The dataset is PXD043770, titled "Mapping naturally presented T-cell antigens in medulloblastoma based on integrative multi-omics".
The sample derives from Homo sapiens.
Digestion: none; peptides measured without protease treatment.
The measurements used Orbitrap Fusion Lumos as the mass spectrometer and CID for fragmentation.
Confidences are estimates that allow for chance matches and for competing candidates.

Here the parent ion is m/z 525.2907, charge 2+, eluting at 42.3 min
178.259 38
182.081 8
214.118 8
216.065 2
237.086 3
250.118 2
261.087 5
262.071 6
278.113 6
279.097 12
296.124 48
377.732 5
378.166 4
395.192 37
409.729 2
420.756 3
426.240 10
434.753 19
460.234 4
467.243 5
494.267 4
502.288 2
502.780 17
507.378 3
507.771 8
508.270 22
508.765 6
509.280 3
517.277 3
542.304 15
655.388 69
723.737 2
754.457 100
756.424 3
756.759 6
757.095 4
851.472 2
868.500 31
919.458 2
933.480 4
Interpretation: GRTNLIVNY, probability 99%
Monoisotopic mass: 1048.5665 Da
Intensity explained: 70%
Bonds covered: 4 of 8
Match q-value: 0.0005
From protein: ELAV-like protein 1 (ELAVL1, Q15717)
Protein positions: 18-26
Precursor neutral mass: 1048.567 Da
Residues whose order the peaks leave open: G1-L5
Interpreted peaks:
ion	m/z
y1	182.08
VN internal	214.12
y2-18	278.11
y2-17	279.10
y2	296.12
b7^2	377.73
y3-17	378.17
y3	395.19
b8-17^2	426.24
b8^2	434.75
b5	542.30
b6	655.39
b7	754.46
b8-17	851.47
b8	868.50